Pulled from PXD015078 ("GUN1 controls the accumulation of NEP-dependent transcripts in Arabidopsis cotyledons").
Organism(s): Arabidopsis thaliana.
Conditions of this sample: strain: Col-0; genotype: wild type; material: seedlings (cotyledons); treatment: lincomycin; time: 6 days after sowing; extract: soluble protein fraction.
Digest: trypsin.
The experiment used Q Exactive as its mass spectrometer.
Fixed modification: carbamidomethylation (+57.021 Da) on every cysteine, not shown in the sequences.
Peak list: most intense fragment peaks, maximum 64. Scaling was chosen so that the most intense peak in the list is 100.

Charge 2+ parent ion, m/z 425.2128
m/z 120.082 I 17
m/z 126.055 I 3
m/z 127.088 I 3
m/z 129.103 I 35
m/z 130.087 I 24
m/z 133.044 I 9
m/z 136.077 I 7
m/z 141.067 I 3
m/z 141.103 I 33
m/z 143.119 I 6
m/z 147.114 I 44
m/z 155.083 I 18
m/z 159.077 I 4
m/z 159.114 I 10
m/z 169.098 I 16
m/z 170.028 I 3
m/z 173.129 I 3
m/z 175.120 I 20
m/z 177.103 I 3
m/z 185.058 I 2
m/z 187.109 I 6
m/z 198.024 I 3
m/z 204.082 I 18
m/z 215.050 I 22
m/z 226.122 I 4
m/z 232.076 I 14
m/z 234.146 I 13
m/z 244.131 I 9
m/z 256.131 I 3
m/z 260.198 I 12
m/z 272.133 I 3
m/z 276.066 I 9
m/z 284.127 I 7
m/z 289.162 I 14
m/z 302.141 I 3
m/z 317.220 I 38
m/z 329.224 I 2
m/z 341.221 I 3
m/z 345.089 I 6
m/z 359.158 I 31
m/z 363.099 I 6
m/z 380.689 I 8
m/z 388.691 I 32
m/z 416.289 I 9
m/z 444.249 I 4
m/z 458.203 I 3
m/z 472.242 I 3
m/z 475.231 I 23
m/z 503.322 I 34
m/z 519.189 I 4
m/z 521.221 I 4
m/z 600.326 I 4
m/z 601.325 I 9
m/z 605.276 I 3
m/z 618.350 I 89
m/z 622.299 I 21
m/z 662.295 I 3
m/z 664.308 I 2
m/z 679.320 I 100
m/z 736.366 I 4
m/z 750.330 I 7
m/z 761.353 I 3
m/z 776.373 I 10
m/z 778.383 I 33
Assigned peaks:
y1 +K 147.114
y2 +I 260.198
y3 +G 317.220
y4 +V 416.289
y5 +S 503.322
y6 +D 618.350
y7 +C 778.383
b2 +AC 232.076
y1-H2O 129.103
y1-NH3 130.087
y6-NH3 601.325
y7-NH3 761.353
y7-H2O(2+) 380.689
a2 204.082
internal-SVG-H2O 226.122
internal-SVG 244.131
internal-CDS-H2O 345.089
internal-DSVG 359.158
internal-CDS 363.099
C(cam) immonium 133.044
Hits:
  ACDSVGIK (almost certain)
Chemical formula: C34H60N10O13S | Theoretical neutral mass: 848.4062 Da | Matched intensity: 48% | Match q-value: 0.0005